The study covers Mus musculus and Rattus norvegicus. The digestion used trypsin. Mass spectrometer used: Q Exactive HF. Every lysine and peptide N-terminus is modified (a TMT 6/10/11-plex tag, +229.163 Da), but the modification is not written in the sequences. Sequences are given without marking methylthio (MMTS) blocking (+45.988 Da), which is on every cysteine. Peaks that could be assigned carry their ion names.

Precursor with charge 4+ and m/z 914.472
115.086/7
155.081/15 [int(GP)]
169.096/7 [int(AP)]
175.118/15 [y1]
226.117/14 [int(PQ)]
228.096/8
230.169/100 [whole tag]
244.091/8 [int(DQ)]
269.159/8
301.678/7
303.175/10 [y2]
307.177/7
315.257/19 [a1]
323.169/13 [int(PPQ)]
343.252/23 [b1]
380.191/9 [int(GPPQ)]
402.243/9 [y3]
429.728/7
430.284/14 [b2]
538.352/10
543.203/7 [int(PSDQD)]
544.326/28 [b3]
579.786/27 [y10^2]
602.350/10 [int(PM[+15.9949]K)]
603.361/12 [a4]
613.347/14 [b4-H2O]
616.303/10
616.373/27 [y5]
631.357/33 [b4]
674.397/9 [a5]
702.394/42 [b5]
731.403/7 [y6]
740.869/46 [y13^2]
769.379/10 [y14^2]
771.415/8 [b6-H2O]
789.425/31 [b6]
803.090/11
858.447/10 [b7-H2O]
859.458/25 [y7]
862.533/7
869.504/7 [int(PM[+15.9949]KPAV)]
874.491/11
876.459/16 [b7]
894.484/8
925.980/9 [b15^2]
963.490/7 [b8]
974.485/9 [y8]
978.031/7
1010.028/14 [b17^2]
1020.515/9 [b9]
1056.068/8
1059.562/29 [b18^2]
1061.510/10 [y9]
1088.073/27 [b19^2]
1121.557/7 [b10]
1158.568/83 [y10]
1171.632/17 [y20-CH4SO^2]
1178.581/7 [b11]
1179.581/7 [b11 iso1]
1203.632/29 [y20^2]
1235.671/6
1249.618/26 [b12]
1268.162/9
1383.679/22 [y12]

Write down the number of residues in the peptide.
32 residues long.

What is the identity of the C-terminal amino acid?
R, that is, arginine.

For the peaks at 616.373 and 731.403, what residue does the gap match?
With a residue mass of 115.027, aspartate (D) matches the gap of 115.030.

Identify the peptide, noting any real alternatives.
ISNSASSSGTGAPM[+15.9949]KPAVGPPQPSDQDTLVQR [99%]

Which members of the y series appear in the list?
y1, y2, y3, y5, y6, y7, y8, y9, y10, y12, y13, y14 and y20.